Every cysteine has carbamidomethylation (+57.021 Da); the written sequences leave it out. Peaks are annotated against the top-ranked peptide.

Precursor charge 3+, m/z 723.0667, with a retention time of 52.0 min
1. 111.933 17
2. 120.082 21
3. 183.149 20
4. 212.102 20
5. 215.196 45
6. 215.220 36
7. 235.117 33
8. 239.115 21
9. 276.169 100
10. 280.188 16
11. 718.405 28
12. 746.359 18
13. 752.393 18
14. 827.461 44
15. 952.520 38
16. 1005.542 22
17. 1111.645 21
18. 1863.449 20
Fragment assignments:
m/z 276.169: y2
m/z 718.405: y6
m/z 952.520: y8
m/z 1005.542: b9
Peptide call: ISIITHPQDPLPHLLTDTR, low
Precursor neutral mass: 2166.178 Da

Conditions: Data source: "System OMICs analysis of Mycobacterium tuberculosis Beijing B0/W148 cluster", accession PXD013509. Taxon: Mycobacterium tuberculosis. Sample conditions: material: cells; medium: Middlebrook 7H9 with OADC; extract: whole-cell lysate, in-gel trypsin digest. The digesting enzyme was trypsin. Run on Q Exactive.